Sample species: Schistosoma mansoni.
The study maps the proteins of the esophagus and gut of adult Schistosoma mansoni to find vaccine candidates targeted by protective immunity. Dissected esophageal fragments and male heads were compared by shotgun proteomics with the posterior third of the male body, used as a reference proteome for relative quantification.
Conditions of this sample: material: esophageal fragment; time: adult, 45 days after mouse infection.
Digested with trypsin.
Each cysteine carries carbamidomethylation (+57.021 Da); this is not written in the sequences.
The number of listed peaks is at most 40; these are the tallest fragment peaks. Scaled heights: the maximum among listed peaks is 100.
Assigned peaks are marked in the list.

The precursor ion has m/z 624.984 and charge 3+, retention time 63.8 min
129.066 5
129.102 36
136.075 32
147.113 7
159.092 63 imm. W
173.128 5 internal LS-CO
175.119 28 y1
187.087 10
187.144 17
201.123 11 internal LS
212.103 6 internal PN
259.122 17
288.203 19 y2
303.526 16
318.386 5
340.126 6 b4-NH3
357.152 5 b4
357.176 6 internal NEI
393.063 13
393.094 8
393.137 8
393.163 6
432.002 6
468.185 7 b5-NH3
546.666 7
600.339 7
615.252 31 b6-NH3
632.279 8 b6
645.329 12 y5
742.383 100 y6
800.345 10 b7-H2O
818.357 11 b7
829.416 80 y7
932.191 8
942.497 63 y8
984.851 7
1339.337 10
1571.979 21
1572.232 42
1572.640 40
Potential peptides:
- QGGNQFWLLSPNNEIR (confidence 0.99)
PTMs: none
Theoretical neutral mass: 1871.9278 Da
Bonds covered: 9 of 15
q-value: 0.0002
Source protein: Polypeptide N-acetylgalactosaminyltransferase (A0A3Q0KBU6)
Protein's organism: Schistosoma mansoni